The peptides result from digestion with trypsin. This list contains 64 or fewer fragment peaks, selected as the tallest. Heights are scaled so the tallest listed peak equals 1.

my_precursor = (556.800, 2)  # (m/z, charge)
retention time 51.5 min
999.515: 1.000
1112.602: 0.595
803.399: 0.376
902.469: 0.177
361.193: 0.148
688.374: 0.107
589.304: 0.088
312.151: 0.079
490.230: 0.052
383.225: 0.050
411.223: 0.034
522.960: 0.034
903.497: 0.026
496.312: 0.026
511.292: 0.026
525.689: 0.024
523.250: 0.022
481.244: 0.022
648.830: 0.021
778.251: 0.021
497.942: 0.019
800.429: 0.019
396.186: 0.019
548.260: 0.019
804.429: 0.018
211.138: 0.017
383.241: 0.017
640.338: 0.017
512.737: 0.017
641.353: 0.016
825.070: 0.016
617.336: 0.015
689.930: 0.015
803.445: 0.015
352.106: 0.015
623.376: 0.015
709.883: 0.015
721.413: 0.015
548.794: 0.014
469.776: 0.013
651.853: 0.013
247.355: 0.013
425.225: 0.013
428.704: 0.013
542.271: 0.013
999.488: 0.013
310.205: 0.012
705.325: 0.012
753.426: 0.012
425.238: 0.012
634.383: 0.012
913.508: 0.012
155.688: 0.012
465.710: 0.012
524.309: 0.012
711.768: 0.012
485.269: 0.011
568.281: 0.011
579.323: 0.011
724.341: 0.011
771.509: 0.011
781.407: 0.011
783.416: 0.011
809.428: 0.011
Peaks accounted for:
310.205: b3
312.151: PVD internal
361.193: y2
411.223: PVDV internal
425.238: b4
490.230: y3
496.312: a5
524.309: b5
589.304: y4
623.376: b6
688.374: y5
803.399: y6
902.469: y7
999.515: y8
1112.602: parent
Assignment: IPVDVVEWR (confidence 50%) / LPVDVVEWR (confidence 50%)
I/L variants: identical fragment masses.
Neutral mass: 1111.585 Da